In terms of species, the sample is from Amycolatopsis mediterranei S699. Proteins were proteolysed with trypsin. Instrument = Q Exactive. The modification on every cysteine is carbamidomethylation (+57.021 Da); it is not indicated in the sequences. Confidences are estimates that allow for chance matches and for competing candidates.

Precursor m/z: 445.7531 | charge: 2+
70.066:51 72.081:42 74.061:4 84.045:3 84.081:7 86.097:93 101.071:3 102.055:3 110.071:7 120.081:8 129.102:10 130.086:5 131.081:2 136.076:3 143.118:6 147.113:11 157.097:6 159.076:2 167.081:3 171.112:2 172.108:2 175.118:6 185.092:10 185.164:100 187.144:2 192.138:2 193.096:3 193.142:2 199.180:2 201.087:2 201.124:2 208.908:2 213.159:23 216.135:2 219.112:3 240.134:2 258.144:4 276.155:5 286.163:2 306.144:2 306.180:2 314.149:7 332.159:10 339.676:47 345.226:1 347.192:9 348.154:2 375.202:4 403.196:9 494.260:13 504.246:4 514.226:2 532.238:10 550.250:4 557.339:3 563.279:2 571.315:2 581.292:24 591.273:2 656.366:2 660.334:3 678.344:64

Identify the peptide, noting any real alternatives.
- LVPSFAEK: near certain, 99%

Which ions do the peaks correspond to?
a2	185.16
imm L/I	86.10
y6	678.34
imm P	70.07
y6++	339.68
imm V	72.08
y5	581.29
b2	213.16
y4	494.26
y1	147.11
y1-H2O	129.10
internal PSFAE	532.24
internal PS	185.09
internal PSF	332.16
internal PSFA	403.20
y3	347.19
imm F	120.08
internal PSF-H2O	314.15
imm K-NH3	84.08
internal PS-CO	157.10
y1-NH3	130.09
y2	276.16
y2-H2O	258.14
y6-H2O	660.33
internal FA	219.11
imm E-H2O	84.05
imm E	102.06
internal PS-H2O	167.08
internal FAE	348.15
internal SFA	306.14
y5-H2O	563.28
internal AE	201.09

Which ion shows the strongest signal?
That peak, m/z 185.164, is a2: the first 2 residues (LV), charge 1+, minus CO.

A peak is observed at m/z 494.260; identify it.
That peak, m/z 494.260, is y4: the last 4 residues (FAEK), charge 1+.

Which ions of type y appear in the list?
y1, y2, y3, y4, y5 and y6.

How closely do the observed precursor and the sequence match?
A theoretical m/z of 445.7527 puts the error at +0.8 ppm.